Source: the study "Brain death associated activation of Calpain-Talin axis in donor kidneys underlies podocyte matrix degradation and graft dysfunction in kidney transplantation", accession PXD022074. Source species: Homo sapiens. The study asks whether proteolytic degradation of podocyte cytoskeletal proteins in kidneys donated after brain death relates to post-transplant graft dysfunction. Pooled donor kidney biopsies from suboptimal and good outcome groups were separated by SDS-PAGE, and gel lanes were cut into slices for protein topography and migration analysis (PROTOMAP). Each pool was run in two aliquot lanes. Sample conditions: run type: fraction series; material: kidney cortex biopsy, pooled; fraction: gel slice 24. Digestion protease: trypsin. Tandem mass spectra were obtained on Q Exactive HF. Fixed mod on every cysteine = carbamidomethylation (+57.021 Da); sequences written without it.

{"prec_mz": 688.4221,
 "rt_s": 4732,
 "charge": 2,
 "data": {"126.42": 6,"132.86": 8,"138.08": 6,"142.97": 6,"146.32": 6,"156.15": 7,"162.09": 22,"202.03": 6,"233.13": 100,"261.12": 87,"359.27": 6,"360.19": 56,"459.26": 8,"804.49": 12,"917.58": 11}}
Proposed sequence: (+26)-AYVVLGQFLVLK, 0.40
What each peak is:
y3	359.27
y8	917.58
b2	261.12
b3	360.19
b4	459.26
a2	233.13